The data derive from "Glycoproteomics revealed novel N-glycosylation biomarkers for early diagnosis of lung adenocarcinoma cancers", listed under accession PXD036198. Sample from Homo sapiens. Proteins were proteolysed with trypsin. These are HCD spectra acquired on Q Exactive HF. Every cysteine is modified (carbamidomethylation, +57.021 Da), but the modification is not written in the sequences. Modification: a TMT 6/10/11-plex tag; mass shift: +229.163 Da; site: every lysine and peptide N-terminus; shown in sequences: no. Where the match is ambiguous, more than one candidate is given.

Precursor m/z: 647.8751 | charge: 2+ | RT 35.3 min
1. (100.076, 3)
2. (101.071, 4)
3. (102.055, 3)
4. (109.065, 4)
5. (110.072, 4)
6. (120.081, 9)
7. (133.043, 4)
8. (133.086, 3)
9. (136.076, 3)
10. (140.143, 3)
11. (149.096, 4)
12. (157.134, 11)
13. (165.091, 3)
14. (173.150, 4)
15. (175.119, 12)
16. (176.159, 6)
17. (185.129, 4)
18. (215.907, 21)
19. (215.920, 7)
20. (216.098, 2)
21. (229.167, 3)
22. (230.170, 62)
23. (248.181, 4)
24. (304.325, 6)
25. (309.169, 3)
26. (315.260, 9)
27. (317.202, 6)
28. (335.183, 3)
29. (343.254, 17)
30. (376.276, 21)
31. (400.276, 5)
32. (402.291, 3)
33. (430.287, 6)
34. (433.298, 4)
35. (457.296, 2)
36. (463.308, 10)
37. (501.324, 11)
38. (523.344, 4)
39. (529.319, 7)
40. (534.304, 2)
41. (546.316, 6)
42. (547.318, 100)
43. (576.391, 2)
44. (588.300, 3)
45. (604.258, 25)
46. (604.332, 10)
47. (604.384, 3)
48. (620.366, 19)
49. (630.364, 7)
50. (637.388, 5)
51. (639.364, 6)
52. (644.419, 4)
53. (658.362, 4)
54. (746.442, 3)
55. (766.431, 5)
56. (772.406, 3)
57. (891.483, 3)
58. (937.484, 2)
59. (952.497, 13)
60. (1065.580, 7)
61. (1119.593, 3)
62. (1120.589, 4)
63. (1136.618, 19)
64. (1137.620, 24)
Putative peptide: LGEENFK [99%]
Formula: C53[13C]8H97N11[15N]2O17; Calculated mass: 1293.7334 Da; Precursor mass error: +1.7 ppm; Matched intensity: 36%; Backbone bonds with an ion: 6 of 6; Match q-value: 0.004; Taxon: Homo sapiens; Cleavage: one end was not made by the enzyme; Residues the ladder does not order: none
Explained peaks: 102.055 (immonium E); 120.081 (immonium F); 230.170 (cleaved tag); 315.260 (a1); 343.254 (b1); 376.276 (y1); 400.276 (b2); 501.324 (a3); 523.344 (y2); 529.319 (b3); 620.366 (y3-NH3); 630.364 (a4); 637.388 (y3); 639.364 (precursor-NH3^2); 658.362 (b4); 766.431 (y4); 772.406 (b5); 952.497 (y6)